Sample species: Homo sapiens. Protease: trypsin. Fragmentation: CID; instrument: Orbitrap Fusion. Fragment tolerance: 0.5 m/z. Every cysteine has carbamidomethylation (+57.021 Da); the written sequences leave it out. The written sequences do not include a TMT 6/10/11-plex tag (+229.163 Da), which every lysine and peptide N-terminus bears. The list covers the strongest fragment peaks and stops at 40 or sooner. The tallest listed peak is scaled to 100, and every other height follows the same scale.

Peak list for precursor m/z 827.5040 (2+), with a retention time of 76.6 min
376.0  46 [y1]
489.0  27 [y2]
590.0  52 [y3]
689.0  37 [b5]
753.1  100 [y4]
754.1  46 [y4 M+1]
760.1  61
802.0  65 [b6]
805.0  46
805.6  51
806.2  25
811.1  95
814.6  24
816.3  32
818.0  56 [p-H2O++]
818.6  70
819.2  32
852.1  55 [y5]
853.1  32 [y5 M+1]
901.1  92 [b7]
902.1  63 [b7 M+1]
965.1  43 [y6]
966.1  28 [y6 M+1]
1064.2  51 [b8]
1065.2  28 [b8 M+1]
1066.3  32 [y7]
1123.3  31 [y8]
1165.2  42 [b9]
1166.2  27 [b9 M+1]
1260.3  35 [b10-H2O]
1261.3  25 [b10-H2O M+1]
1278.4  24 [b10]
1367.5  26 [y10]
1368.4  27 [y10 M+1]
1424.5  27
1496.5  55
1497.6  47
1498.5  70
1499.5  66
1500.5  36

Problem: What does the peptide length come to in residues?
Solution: The peptide is 11 residues long.

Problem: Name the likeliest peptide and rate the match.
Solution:
1. GPFGTLVYTIK (very strong, 99%)

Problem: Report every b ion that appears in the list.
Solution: b5, b6, b7, b8, b9 and b10.